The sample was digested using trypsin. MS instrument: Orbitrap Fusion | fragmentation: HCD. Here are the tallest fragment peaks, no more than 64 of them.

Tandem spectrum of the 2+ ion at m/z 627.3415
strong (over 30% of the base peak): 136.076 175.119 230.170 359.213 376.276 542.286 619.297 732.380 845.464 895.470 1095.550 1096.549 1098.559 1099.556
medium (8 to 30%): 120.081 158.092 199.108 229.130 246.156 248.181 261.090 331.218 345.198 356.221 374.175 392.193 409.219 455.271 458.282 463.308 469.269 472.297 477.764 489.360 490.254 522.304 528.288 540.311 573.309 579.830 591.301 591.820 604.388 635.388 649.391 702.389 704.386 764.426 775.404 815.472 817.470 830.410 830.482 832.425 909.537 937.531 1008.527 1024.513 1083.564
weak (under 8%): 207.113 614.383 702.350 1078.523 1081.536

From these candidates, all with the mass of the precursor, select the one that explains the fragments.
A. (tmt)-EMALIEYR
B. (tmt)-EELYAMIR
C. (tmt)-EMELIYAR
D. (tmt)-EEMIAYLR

Answer: C
Counting the matched b and y ions gives 5 for A, 3 for B, 13 for C and 7 for D.

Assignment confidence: 0.99
Annotation: 136.076 = immonium Y, 158.092 = y1-NH3, 175.119 = y1, 229.130 = y2-NH3, 230.170 = whole tag, 246.156 = y2, 261.090 = internal ME, 331.218 = a1, 359.213 = b1, 374.175 = internal MEL, 392.193 = y3-NH3, 409.219 = y3, 490.254 = b2, 522.304 = y4, 591.301 = a3, 619.297 = b3, 635.388 = y5, 704.386 = a4, 732.380 = b4, 764.426 = y6, 817.470 = a5, 845.464 = b5, 895.470 = y7, 1008.527 = b6
Likely co-fragmented peptide: (tmt)-RVEPPELPEDLK(tmt) (3+, m/z 627.37): 376.276 = y1, 489.360 = y2, 604.388 = y3, 614.383 = b3, 830.482 = y5, 937.531 = b6